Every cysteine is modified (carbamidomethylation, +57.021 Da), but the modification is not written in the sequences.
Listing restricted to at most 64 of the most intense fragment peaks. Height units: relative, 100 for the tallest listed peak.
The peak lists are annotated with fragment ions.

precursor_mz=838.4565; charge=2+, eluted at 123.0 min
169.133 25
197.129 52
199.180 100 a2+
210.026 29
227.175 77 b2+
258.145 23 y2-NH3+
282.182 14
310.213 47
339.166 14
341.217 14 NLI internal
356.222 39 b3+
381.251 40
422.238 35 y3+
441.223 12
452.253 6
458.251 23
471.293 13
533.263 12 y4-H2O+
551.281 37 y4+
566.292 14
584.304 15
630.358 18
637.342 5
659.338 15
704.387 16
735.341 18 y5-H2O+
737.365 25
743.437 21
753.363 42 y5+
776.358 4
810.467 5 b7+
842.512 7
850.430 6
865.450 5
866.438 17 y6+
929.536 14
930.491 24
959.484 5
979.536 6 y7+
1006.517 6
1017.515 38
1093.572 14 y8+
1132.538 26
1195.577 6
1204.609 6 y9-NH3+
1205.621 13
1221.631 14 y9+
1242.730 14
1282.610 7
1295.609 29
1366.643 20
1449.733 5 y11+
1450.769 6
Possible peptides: {"IIEVQNLIW[+15.9949]EFQK": "75%"}
Neutral mass: 1674.898 Da

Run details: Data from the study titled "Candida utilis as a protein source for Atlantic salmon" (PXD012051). Organism: Salmo salar. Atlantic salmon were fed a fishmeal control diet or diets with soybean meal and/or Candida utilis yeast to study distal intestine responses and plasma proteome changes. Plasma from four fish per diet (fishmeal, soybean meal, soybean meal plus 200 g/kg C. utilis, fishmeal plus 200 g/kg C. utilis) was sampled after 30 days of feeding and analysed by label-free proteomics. Conditions of this sample: material: blood plasma. The peptides come from proteins digested with trypsin. Which instrument? Q Exactive.